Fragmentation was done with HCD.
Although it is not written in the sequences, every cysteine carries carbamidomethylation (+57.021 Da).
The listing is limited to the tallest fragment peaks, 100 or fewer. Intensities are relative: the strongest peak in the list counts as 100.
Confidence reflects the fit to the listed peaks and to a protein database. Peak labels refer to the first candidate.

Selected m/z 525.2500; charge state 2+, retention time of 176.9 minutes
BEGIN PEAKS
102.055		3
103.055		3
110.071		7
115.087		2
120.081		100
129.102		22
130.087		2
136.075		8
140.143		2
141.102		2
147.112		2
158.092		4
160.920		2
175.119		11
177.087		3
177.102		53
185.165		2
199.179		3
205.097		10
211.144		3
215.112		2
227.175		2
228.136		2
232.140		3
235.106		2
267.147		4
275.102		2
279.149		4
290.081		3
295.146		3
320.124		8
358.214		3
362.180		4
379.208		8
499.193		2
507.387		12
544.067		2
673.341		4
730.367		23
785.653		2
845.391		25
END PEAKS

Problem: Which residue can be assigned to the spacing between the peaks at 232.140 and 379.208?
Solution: The step is 147.068; phenylalanine (F) has residue mass 147.068 and matches it.

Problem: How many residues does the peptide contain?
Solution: Its length is 9 residues.

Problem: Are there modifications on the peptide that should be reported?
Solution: No reportable modification.

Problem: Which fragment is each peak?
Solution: imm. F = 120.081; y1-NH3 = 158.092; y1 = 175.119; a2 = 177.102; b2 = 205.097; y2-NH3 = 215.112; y2 = 232.140; internal FF-CO = 267.147; internal FF = 295.146; b3 = 320.124; y3-NH3 = 362.180; y3 = 379.208; y5 = 673.341; y6 = 730.367; y7 = 845.391

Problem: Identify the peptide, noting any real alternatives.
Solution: GFDGFFFGR (strong, 90%)

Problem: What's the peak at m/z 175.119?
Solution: Ion y1 is the peak at m/z 175.119: the last residue (R), charge 1+.

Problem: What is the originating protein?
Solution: Lysosomal alpha-mannosidase (MAN2B1, O00754), residues 212 to 220.

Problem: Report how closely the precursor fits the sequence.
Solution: Expected m/z 525.2456; deviation +8.4 ppm.